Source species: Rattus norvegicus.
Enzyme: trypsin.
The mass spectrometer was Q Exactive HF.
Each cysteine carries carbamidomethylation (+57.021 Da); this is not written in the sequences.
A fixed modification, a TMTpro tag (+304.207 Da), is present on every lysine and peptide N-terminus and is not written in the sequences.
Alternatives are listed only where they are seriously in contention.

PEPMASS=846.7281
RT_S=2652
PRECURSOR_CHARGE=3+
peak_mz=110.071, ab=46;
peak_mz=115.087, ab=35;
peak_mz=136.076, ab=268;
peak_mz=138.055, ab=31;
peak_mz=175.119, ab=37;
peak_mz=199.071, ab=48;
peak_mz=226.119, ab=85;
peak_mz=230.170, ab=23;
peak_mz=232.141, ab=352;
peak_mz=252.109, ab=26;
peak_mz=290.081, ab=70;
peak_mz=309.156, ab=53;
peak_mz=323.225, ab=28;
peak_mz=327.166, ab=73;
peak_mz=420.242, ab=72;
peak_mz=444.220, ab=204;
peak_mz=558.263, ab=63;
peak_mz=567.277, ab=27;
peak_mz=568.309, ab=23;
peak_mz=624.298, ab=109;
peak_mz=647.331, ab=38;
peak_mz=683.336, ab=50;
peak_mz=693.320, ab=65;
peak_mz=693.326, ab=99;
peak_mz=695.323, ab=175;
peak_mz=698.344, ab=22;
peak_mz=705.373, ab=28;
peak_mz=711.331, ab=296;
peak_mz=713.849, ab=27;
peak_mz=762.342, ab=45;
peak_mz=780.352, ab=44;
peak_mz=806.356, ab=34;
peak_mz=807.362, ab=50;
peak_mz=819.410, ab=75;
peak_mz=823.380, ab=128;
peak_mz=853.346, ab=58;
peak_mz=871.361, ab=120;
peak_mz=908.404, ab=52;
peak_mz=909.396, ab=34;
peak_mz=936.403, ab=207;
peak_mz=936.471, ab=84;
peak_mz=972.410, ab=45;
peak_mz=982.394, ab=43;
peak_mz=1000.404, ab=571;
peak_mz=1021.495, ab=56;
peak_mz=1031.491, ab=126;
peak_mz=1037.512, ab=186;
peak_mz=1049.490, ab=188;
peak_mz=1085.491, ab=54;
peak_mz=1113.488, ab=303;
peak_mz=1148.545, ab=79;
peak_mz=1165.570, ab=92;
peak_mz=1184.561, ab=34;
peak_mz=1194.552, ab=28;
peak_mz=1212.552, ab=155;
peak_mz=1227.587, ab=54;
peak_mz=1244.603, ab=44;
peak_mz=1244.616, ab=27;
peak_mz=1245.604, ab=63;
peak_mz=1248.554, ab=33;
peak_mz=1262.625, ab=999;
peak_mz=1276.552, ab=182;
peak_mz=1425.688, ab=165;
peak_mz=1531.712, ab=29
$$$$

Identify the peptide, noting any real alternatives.
1. DM(ox)GSCEIYPQTIQHNPN(deam)GR [very strong, 99%]

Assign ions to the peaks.
175.119 y1 | 232.141 y2 | 444.220 y4 | 558.263 y5 | 695.323 y6 | 823.380 y7 | 936.471 y8 | 1037.512 y9 | 1165.570 y10 | 1262.625 y11 | 1425.688 y12 | 420.242 b1 | 567.277 b2 | 624.298 b3 | 711.331 b4 | 871.361 b5 | 1000.404 b6 | 1113.488 b7 | 1276.552 b8 | 806.356 y7-NH3 | 1148.545 y10-NH3 | 1244.616 y11-H2O | 1245.604 y11-NH3 | 647.331 b4-CH4SO | 693.320 b4-H2O | 807.362 b5-CH4SO | 853.346 b5-H2O | 936.403 b6-CH4SO | 982.394 b6-H2O | 1049.490 b7-CH4SO | 1212.552 b8-CH4SO | 683.336 a4 | 972.410 a6 | 1085.491 a7 | 1248.554 a8 | 226.119 internal PQ | 252.109 internal HN | 290.081 internal CE | 309.156 internal PQT-H2O | 327.166 internal PQT | 568.309 internal PQTIQ | 705.373 internal PQTIQH | 110.071 H immonium | 136.076 Y immonium

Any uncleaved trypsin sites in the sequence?
Missed cleavages: none.

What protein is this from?
Coatomer subunit beta' (Copb2, O35142), residues 347 to 365.

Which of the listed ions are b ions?
b1, b2, b3, b4, b5, b6, b7 and b8.